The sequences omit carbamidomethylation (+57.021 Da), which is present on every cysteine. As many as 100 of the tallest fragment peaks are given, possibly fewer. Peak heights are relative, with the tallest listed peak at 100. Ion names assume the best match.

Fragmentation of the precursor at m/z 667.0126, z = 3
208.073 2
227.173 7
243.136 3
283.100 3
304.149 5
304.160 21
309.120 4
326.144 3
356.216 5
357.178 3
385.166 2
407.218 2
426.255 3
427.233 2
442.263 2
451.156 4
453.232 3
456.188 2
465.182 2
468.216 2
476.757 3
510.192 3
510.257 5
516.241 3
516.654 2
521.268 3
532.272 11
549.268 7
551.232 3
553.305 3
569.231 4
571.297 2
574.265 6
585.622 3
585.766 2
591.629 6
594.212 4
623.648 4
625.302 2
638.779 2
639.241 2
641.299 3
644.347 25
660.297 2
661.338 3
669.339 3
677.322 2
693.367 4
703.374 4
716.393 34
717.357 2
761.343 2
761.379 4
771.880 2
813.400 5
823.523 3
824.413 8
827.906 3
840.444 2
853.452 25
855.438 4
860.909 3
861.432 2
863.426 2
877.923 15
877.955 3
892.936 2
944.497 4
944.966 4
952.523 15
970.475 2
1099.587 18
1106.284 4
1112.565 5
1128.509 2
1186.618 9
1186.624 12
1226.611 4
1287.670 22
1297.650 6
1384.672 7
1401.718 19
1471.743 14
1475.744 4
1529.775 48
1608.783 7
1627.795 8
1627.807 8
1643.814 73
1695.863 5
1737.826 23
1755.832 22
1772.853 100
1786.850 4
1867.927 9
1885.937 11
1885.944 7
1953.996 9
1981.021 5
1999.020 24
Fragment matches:
m/z 304.16: y2 +ER
m/z 532.27: y4 +LD
m/z 716.39: y6 +AL
m/z 853.45: y7 +H
m/z 427.23: y7^2
m/z 952.52: y8 +V
m/z 476.76: y8^2
m/z 1099.59: y9 +F
m/z 1186.62: y10 +S
m/z 1287.67: y11 +T
m/z 644.35: y11^2
m/z 1401.72: y12 +N
m/z 1529.78: y14 +GA
m/z 1643.81: y15 +N
m/z 1772.85: y16 +E
m/z 1885.94: y17 +L
m/z 227.17: b2 +LL
m/z 356.22: b3 +E
m/z 813.40: b8
m/z 1695.86: b16
m/z 1384.67: y12-NH3
m/z 1755.83: y16-NH3
m/z 877.92: y16-H2O^2
m/z 1867.93: y17-H2O
m/z 453.23: b4-NH3
m/z 510.26: b5-NH3
m/z 669.34: b13-NH3^2
m/z 661.34: precursor-NH3^3
m/z 1999.02: precursor
m/z 357.18: int(LEN)
Proposed peptide: LLENGANTSFVHALLDER
P(correct): 99%
Runners-up: -
Mods: none
Backbone bonds with an ion: 13 of 17
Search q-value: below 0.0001
Source protein: Bifunctional protein PutA (putA, A0A0H3C5Q1)
Neutral mass: 1998.016 Da

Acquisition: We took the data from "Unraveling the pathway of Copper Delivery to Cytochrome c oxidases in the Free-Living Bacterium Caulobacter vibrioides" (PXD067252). Sample origin: Caulobacter vibrioides NA1000. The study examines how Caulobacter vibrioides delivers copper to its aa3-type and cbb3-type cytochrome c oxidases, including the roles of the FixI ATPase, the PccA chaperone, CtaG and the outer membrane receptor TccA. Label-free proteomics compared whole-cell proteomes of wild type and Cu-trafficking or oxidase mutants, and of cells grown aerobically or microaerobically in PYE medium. Experimental condition: strain: NA1000; material: whole cells. The protease used was trypsin. Acquisition was done on timsTOF Pro.